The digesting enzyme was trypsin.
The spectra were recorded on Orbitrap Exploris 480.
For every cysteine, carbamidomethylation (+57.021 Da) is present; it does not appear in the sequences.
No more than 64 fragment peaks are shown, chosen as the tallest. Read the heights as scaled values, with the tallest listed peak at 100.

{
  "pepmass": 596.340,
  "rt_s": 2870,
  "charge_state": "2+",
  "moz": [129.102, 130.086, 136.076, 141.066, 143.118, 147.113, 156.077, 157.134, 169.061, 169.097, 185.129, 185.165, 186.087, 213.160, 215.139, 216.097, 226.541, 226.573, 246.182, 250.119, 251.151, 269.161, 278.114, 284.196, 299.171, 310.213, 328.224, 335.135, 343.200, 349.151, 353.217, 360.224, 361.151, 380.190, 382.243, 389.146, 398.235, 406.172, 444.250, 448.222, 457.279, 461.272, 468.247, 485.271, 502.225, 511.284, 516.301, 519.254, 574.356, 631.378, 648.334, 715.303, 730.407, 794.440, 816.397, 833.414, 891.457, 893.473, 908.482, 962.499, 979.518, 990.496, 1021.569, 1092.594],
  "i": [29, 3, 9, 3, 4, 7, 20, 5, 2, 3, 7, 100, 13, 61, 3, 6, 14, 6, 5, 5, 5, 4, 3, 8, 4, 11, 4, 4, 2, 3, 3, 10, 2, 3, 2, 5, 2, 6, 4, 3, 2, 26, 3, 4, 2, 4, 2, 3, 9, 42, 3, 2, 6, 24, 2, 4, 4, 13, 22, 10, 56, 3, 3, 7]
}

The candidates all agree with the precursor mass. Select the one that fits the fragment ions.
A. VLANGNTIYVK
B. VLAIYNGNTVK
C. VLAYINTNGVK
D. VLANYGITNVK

(D)

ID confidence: 99%
Peak assignments:
ion	m/z
y1	147.113
y2	246.182
y3	360.224
y4	461.272
y5	574.356
y6	631.378
y7	794.440
y8	908.482
y9	979.518
y10	1092.594
b2	213.160
b3	284.196
b4	398.235
y1-H2O	129.102
y1-NH3	130.086
y3-NH3	343.200
y8-NH3	891.457
y9-NH3	962.499
a2	185.165
int(LA-CO)	157.134
int(LA)	185.129
int(AN)	186.087
int(IT)	215.139
int(TN)	216.097
int(NY-CO)	250.119
int(NY)	278.114
int(LAN)	299.171
int(NYG)	335.135
int(ANY)	349.151
int(ANYG)	406.172
int(NYGI)	448.222
Y immonium	136.076